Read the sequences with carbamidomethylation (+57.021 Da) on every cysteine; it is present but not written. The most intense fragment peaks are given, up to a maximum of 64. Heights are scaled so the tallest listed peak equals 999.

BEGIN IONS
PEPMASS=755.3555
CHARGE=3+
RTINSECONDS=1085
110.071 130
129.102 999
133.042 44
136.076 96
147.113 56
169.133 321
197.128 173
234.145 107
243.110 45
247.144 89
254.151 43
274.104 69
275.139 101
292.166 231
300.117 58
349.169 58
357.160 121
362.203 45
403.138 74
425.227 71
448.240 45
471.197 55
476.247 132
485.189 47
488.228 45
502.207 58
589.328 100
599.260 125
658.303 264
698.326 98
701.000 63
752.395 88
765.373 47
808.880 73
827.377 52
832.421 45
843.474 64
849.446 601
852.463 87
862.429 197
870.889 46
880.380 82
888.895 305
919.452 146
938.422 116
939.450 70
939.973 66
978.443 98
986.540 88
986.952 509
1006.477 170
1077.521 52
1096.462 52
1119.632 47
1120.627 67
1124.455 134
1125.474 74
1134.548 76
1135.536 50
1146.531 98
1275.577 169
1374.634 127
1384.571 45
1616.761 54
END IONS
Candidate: YKPVCNQVECHPYLNQSK
Estimated probability: 0.99
Could also be: nothing close
Modifications: only the fixed ones | Molecular formula: C98H150N28O30S2 | Monoisotopic mass: 2263.0514 Da | Precursor error: -3.0 ppm | Explained intensity: 73% | Cleavages seen: 15 of 17 | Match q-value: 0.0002 | Residues the ladder does not order: N6-Q7, C10-H11
Labelled peaks: 110.07 -> immonium H | 129.10 -> y1-H2O | 133.04 -> immonium C(cam) | 136.08 -> immonium Y | 147.11 -> y1 | 169.13 -> internal PV-CO | 197.13 -> internal PV | 234.15 -> y2 | 243.11 -> internal NQ | 275.14 -> b2-NH3 | 292.17 -> b2 | 357.16 -> internal PVC | 362.20 -> y3 | 403.14 -> internal CNQ | 425.23 -> y7²⁺ | 476.25 -> y4 | 502.21 -> internal VCNQ | 589.33 -> y5 | 599.26 -> internal PVCNQ | 658.30 -> y16³⁺ | 698.33 -> internal PVCNQV | 701.00 -> y17³⁺ | 752.40 -> y6 | 808.88 -> y13²⁺ | 832.42 -> y7-NH3 | 849.45 -> y7 | 880.38 -> y14-NH3²⁺ | 888.90 -> y14²⁺ | 938.42 -> y15²⁺ | 978.44 -> y16-NH3²⁺ | 986.95 -> y16²⁺ | 1146.53 -> y9 | 1275.58 -> y10 | 1374.63 -> y11 | 1616.76 -> y13

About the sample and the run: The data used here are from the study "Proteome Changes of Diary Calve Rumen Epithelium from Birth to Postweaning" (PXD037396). Sampled organism(s): Bos taurus. Experimental condition: strain: Holstein; material: rumen epithelium. Digestion enzyme: trypsin. Run on Q Exactive HF, fragmented with HCD.